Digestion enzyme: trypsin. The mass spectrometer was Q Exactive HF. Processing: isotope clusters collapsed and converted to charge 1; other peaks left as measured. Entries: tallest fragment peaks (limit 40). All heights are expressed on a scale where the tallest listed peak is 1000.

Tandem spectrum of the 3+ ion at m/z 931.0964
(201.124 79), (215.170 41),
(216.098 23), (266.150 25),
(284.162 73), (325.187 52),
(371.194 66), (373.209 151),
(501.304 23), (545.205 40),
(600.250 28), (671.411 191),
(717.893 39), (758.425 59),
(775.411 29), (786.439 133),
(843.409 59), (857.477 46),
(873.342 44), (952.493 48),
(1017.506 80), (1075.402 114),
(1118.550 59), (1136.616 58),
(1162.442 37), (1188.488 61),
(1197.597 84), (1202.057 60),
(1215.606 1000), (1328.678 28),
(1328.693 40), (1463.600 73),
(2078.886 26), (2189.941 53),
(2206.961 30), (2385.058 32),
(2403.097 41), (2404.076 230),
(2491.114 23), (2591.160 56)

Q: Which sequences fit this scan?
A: VTTSPVQC[+57.0215]DSADSDIPTC[+57.0215]AN[+0.9840]GLKPEK (99%)

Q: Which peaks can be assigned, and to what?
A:
201.12 b2
284.16 b3-H2O
325.19 internal PVQ
371.19 b4-H2O
373.21 y3
501.30 y4
545.21 internal PTC[+57.0215]AN[+0.9840]
600.25 internal PVQC[+57.0215]D
671.41 y6
786.44 y7
857.48 y8
1017.51 y9
1118.55 y10
1197.60 y11-H2O
1202.06 y22(2+)
1215.61 y11
1328.69 y12
1463.60 b14
2189.94 y20-NH3
2206.96 y20
2385.06 y22-H2O
2403.10 y22
2591.16 y24

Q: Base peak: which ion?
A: For m/z 1215.606, the assignment is y11: the last 11 residues (PTCANGLKPEK), charge 1+.

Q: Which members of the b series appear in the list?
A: b2 and b14.